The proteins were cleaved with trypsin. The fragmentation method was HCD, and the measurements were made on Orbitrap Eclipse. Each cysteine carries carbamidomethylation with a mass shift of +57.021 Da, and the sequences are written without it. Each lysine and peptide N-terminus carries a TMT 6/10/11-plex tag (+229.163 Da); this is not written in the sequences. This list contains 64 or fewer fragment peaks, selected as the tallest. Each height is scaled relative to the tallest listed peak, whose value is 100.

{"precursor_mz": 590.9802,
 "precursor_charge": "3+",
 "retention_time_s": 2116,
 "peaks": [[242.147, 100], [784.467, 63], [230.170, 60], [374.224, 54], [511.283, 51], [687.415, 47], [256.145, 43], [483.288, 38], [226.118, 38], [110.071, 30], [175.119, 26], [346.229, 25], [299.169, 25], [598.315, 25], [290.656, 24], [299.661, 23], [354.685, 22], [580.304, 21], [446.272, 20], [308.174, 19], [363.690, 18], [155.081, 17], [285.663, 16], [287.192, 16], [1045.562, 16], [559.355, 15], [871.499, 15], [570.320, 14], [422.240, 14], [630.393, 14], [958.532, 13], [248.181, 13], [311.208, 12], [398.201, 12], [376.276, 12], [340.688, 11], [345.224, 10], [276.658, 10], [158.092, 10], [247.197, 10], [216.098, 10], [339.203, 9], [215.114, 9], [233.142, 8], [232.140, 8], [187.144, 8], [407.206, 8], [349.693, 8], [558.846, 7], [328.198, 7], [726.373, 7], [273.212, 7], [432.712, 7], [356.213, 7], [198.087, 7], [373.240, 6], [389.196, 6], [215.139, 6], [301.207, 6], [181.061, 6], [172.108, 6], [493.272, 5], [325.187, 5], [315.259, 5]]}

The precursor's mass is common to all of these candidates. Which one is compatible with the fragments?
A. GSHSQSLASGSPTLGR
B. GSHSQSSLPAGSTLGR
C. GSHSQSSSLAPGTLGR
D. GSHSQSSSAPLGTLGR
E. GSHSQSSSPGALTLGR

Choice E (GSHSQSSSPGALTLGR). b and y ion matches: 15 for A, 16 for B, 17 for C, 17 for D and 20 for E.

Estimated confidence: 0.99
Matched peaks: 110.071: imm. H; 155.081: int(PG); 158.092: y(1)-NH3; 175.119: y(1); 187.144: int(LT-CO); 198.087: int(SQ-H2O); 215.114: y(2)-NH3; 215.139: int(LT); 216.098: int(SQ); 226.118: int(PGA); 230.170: cleaved tag; 232.140: y(2); 256.145: b(3) 2+; 287.192: b(1); 290.656: b(4)-H2O 2+; 299.661: b(4) 2+; 328.198: y(3)-NH3; 339.203: int(PGAL); 345.224: y(3); 346.229: a(2); 354.685: b(5)-H2O 2+; 356.213: b(2)-H2O; 363.690: b(5) 2+; 374.224: b(2); 398.201: b(6)-H2O 2+; 407.206: b(6) 2+; 446.272: y(4); 483.288: a(3); 493.272: b(3)-H2O; 511.283: b(3); 559.355: y(5); 570.320: a(4); 580.304: b(4)-H2O; 598.315: b(4); 630.393: y(6); 687.415: y(7); 726.373: b(5); 784.467: y(8); 871.499: y(9); 958.532: y(10); 1045.562: y(11)